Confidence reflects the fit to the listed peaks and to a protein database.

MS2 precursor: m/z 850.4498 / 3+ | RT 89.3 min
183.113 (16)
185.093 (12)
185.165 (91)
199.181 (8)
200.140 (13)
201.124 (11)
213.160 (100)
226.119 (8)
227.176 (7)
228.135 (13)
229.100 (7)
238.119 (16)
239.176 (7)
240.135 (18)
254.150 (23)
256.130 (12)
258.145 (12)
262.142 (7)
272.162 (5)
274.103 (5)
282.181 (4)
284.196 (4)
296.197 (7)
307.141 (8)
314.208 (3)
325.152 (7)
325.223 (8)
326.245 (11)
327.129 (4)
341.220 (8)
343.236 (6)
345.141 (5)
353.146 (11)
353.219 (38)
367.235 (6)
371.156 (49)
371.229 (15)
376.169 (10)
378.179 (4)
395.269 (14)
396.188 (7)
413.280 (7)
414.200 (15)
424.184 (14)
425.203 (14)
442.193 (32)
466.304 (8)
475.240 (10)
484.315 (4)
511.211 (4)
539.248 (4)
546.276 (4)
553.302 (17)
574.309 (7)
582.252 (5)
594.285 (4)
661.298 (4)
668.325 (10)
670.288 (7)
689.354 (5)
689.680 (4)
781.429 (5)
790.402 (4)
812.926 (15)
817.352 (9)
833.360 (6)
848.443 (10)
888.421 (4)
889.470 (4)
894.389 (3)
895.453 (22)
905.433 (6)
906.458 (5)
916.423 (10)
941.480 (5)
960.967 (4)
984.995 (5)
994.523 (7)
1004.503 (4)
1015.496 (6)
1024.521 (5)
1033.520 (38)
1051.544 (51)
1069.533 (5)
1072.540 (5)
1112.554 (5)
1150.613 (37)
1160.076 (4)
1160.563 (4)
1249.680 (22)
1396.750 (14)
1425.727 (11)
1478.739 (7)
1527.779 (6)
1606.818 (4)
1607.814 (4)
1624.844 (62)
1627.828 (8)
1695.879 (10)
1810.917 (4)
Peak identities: 262.142 = y2 +DK | 425.203 = y3 +Y | 553.302 = y4 +K | 668.325 = y5 +D | 895.453 = y7 +NL | 994.523 = y8 +V | 1051.544 = y9 +G | 1150.613 = y10 +V | 1249.680 = y11 +V | 1396.750 = y12 +F | 1527.779 = y13 +M | 1624.844 = y14 +P | 812.926 = y14^2 | 1695.879 = y15 +A | 848.443 = y15^2 | 1810.917 = y16 +D | 941.480 = y17^2 +A | 984.995 = y18^2 +S | 1033.520 = y19^2 +P | 1112.554 = y21^2 +SA | 213.160 = b2 +VI | 326.245 = b3 +I | 413.280 = b4 +S | 484.315 = b5 +A | 1607.814 = y14-NH3 | 1024.521 = y19-H2O^2 | 395.269 = b4-H2O | 466.304 = b5-H2O | 185.165 = a2 | 183.113 = IS-H2O internal | 185.093 = PS internal | 199.181 = II-CO internal | 200.140 = NL-CO internal | 201.124 = IS internal | 227.176 = II internal | 228.135 = NL internal | 229.100 = PM internal | 238.119 = SAP-H2O internal | 254.150 = ISA-H2O internal | 256.130 = SAP internal | 272.162 = ISA internal | 274.103 = SAD internal | 296.197 = IIS-H2O internal | 314.208 = IIS internal | 345.141 = SADA internal | 371.156 = PSAD internal | 376.169 = PMF internal | 442.193 = PSADA internal | 475.240 = PMFV internal | 539.248 = PSADAP internal | 574.309 = PMFVV internal
Best hit: VIISAPSADAPMFVVGVNLDKYDK (confidence 99%)
Modifications: none; Formula: C116H185N27O35S; Precursor mass error: +1.1 ppm; Explained intensity: 71%; Bonds covered: 20 of 23; From protein: glyceraldehyde-3-phosphate dehydrogenase (phosphorylating) (A2T0P5); Protein positions: 72-95; Order not shown by the fragments: V1-I2, N18-L19, D23-K24

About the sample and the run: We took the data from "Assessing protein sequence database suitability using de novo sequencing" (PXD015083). Conditions of this sample: organism: Leucoraja erinacea (little skate); material: ampullae of Lorenzini hydrogel; extract: tryptic digest, MCX solid phase extraction. Digested with trypsin. Spectra were acquired by HCD fragmentation.